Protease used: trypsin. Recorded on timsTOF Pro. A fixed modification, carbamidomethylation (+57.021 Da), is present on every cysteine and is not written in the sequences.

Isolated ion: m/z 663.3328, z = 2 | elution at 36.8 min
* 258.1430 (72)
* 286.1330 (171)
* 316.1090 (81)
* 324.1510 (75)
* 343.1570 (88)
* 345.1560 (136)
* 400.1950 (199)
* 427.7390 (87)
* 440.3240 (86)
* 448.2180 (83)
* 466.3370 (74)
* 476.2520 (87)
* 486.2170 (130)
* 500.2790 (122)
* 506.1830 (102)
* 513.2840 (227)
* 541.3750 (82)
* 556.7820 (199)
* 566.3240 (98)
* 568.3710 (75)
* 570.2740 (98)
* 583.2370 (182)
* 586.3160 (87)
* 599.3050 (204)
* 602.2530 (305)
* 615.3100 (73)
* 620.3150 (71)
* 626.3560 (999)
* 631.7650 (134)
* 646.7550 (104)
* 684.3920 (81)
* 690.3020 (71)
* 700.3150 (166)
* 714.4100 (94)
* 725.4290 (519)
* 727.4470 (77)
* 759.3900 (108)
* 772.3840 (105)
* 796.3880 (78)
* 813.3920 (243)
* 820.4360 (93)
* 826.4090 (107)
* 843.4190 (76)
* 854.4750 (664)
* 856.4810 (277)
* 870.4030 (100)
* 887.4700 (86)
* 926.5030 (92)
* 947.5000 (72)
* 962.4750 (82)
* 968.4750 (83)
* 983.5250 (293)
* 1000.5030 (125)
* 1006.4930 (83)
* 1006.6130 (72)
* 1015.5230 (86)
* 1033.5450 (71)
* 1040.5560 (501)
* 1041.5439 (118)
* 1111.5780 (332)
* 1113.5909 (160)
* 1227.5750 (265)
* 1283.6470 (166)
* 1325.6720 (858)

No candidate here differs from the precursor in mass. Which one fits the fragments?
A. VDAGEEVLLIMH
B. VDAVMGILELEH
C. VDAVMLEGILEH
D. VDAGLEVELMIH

Candidate A.

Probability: 99%
Explained peaks: {"y3": 400.1950, "y4": 513.2840, "y5": 626.3560, "y6": 725.4290, "y7": 854.4750, "y7^2+": 427.7390, "y8": 983.5250, "y9": 1040.5560, "y10": 1111.5780, "b3": 286.1330, "b4": 343.1570, "b7": 700.3150, "b8": 813.3920, "b6-H2O": 583.2370, "a3": 258.1430, "precursor": 1325.6720}